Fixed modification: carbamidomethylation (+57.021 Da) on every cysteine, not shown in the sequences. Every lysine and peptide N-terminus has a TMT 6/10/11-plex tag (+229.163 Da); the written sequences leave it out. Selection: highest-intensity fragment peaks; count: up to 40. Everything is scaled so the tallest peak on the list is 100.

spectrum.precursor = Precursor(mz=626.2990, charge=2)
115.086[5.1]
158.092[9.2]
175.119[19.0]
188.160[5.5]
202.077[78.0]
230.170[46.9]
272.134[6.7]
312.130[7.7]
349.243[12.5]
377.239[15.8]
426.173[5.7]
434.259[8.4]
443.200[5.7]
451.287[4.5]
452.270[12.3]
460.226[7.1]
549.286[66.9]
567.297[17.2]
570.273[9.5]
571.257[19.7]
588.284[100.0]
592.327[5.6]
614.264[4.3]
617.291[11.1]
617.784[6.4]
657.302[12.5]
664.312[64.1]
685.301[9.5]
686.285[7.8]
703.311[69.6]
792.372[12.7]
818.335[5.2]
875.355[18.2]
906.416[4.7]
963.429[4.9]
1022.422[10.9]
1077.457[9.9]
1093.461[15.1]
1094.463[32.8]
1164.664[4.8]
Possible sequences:
1. FGN[Deamidated]N[Deamidated]QGGGNR, firm
Modifications: deamidation on N3 and deamidation on N4
Elemental formula: C48[13C]4H79N16[15N]O19
Calculated monoisotopic mass: 1250.5843 Da
Neutral mass: 1250.583 Da
Order not shown by the fragments: none
Annotated peaks: 175.12 y1, 460.23 y5, 588.28 y6, 703.31 y7, 818.34 y8, 875.36 y9, 377.24 b1, 434.26 b2, 549.29 b3, 664.31 b4, 792.37 b5, 906.42 b7, 963.43 b8, 158.09 y1-17, 272.13 y2-17, 443.20 y5-17, 571.26 y6-17, 686.29 y7-17, 349.24 a1, 617.29 prec-18^2+, 617.78 prec-17^2+, 230.17 whole tag

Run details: Taxon: Chryseobacterium sp. P567. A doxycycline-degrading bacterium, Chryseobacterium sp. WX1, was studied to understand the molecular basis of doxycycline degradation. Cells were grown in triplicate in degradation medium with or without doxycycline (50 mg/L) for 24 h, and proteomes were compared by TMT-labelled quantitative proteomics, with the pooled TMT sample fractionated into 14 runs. Sample details: strain: WX1; material: cells; time: 24 h; medium: doxycycline degradation medium. Proteins were digested with trypsin. The instrument was Orbitrap Exploris 480, and the fragmentation method was HCD.